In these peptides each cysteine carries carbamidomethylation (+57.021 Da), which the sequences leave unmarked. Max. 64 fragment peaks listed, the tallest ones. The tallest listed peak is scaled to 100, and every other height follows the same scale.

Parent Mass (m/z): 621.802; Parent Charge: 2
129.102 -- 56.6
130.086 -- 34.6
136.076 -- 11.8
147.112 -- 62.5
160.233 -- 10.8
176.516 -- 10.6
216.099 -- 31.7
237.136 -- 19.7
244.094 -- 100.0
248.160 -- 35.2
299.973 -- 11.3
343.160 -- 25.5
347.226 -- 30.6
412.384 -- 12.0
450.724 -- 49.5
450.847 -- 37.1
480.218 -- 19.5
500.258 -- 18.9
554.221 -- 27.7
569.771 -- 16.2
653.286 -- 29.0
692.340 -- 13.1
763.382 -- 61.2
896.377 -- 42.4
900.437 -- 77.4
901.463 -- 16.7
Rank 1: NEVHAETDVTK, 99%
PTMs: none
Chemical formula: C51H83N15O21
Theoretical neutral mass: 1241.5888 Da
Matched intensity: 79%
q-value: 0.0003
Observed mass: 1241.589 Da
Residues the ladder does not order: N1-E2, E6-D8
Interpreted peaks: 129.102 (y1-H2O) | 130.086 (y1-NH3) | 147.112 (y1) | 216.099 (a2) | 237.136 (int. VH) | 244.094 (b2) | 248.160 (y2) | 343.160 (b3) | 347.226 (y3) | 450.724 (y8++) | 480.218 (b4) | 500.258 (y9++) | 692.340 (y6) | 763.382 (y7) | 896.377 (b8) | 900.437 (y8)

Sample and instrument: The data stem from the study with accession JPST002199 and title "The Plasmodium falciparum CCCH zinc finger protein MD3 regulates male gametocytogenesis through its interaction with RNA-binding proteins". The digestion used trypsin. Fragmentation type: HCD.